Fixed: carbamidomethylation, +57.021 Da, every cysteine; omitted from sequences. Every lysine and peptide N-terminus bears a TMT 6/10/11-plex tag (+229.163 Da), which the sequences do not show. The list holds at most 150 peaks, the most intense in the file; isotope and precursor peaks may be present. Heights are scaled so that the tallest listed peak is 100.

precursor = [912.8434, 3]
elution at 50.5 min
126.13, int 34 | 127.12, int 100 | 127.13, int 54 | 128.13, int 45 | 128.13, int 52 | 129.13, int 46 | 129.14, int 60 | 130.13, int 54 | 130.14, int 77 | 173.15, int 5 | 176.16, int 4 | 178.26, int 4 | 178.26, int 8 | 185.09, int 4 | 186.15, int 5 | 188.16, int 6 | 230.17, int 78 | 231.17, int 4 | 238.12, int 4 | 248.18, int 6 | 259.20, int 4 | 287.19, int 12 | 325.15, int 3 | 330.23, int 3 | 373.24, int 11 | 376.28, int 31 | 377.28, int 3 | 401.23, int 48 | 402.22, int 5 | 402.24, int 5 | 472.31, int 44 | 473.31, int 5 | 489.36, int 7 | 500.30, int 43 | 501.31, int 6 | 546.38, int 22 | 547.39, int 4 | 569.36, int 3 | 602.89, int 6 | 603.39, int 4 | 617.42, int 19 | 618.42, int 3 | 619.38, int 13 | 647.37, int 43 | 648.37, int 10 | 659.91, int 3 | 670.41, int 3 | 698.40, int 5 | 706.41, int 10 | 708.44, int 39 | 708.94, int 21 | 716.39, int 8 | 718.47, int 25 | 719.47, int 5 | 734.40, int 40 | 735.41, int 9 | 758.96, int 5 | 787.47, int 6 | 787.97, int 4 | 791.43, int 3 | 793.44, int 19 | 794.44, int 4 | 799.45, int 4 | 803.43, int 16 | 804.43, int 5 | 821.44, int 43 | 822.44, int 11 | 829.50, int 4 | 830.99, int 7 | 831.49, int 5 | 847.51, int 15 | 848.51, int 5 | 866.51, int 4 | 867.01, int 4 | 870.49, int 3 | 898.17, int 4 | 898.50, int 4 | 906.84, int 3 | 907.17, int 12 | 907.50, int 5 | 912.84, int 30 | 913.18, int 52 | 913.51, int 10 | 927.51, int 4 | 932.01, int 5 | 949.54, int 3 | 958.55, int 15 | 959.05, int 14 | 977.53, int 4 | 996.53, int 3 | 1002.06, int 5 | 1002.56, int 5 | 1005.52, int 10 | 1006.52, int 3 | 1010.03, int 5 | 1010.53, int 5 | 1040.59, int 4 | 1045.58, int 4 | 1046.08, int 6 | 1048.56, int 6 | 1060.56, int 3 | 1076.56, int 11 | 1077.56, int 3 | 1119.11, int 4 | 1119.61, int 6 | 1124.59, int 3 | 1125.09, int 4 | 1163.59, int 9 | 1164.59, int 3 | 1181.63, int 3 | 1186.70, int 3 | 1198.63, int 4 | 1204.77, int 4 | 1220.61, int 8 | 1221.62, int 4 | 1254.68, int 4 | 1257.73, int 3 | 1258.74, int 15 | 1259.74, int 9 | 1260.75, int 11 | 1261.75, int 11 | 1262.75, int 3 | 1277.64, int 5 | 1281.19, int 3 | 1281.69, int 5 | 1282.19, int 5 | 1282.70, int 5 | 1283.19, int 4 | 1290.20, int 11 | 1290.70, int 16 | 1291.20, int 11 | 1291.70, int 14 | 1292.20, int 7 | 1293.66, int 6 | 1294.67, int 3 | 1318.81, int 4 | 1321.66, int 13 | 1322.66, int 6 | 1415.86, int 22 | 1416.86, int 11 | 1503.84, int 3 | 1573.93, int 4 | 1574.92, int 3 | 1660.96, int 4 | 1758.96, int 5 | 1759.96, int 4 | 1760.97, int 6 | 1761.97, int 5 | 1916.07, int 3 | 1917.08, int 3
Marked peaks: 126.13 is reporter, 127.12 is reporter, 127.13 is reporter, 128.13 is reporter, 128.13 is reporter, 129.13 is reporter, 129.14 is reporter, 130.13 is reporter, 130.14 is reporter, 185.09 is internal SP, 230.17 is whole tag, 231.17 is whole tag isotope, 259.20 is a_1, 287.19 is b_1, 373.24 is a_2, 376.28 is y_1, 377.28 is y_1 isotope, 401.23 is b_2, 402.24 is b_2 isotope, 472.31 is a_3, 473.31 is a_3 isotope, 489.36 is y_2, 500.30 is b_3, 501.31 is b_3 isotope, 546.38 is y_3, 547.39 is y_3 isotope, 569.36 is internal PNK, 602.89 is y_7^2+, 603.39 is y_7^2+ isotope, 617.42 is y_4, 618.42 is y_4 isotope, 619.38 is a_4, 647.37 is b_4, 648.37 is b_4 isotope, 659.91 is y_8^2+, 670.41 is internal TPNK, 698.40 is internal PNKE, 706.41 is a_5, 708.44 is y_9^2+, 708.94 is y_9^2+ isotope, 716.39 is b_5-18, 718.47 is y_5, 719.47 is y_5 isotope, 734.40 is b_5, 735.41 is b_5 isotope, 758.96 is y_10^2+, 787.47 is y_11^2+, 787.97 is y_11^2+ isotope, 793.44 is a_6, 794.44 is a_6 isotope, 799.45 is internal PNKET, 803.43 is b_6-18, 804.43 is b_6-18 isotope, 821.44 is b_6, 822.44 is b_6 isotope, 829.50 is y_6-18, 830.99 is y_12^2+, 831.49 is y_12^2+ isotope, 847.51 is y_6, 848.51 is y_6 isotope, 866.51 is y_13^2+, 867.01 is y_13^2+ isotope, 870.49 is internal PNKETA, 906.84 is precursor-18^3+, 907.17 is precursor-17^3+, 907.50 is precursor-17^3+ isotope, 912.84 is precursor^3+, 913.18 is precursor^3+ isotope, 913.51 is precursor^3+ 2nd isotope, 949.54 is y_15-18^2+, 958.55 is y_15^2+, 959.05 is y_15^2+ isotope, 977.53 is a_8, 1002.06 is y_16^2+, 1002.56 is y_16^2+ isotope, 1005.52 is b_8, 1006.52 is b_8 isotope, 1010.03 is b_16^2+, 1010.53 is b_16^2+ isotope, 1045.58 is y_17^2+, 1046.08 is y_17^2+ isotope, 1048.56 is a_9, 1060.56 is b_17^2+, 1076.56 is b_9, 1077.56 is b_9 isotope, 1119.11 is y_18^2+, 1119.61 is y_18^2+ isotope, 1124.59 is b_19^2+, 1125.09 is b_19^2+ isotope, 1163.59 is b_10, 1164.59 is b_10 isotope, 1204.77 is y_7, 1220.61 is b_11, 1221.62 is b_11 isotope, 1293.66 is a_12, 1294.67 is a_12 isotope, 1318.81 is y_8, 1321.66 is b_12, 1322.66 is b_12 isotope, 1415.86 is y_9, 1416.86 is y_9 isotope, 1573.93 is y_11, 1660.96 is y_12, 1916.07 is y_15, 1917.08 is y_15 isotope
Proposed sequence: GNVFSSPSASGTPNKETAGLK, 0.99
Mods: only the fixed ones | Theoretical neutral mass: 2735.5062 Da | Mass error: +0.8 ppm | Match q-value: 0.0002 | Measured neutral mass: 2735.508 Da | Order not fixed by the main ion series: P7-S8

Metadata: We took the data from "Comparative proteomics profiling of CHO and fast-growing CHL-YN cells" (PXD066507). Organism(s): Cricetulus griseus. Cleavage enzyme: trypsin. Fragmentation: HCD; instrument: Orbitrap Fusion Lumos.